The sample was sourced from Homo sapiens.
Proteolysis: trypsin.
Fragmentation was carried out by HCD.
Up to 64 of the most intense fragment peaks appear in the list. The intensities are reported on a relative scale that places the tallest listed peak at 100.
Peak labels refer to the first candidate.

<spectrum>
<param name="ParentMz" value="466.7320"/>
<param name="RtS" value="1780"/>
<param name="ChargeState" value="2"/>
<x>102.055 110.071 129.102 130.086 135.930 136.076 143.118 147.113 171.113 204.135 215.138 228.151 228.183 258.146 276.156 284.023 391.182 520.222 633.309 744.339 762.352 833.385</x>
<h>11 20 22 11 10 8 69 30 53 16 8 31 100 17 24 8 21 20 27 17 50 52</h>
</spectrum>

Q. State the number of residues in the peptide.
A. 8 residues in total.

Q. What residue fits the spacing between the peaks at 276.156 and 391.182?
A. The match is aspartate (D): gap 115.026, residue mass 115.027.

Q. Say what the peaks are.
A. 102.06 (immonium E), 129.10 (y1-H2O), 130.09 (y1-NH3), 143.12 (a2), 147.11 (y1), 171.11 (b2), 258.15 (y2-H2O), 276.16 (y2), 391.18 (y3), 520.22 (y4), 633.31 (y5), 744.34 (y6-H2O), 762.35 (y6), 833.39 (y7)

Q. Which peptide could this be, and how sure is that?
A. VAELEDEK - 99%

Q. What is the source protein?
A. Neuronal pentraxin-2 (NPTX2, P47972), residues 177 to 184.

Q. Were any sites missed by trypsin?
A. Zero missed sites.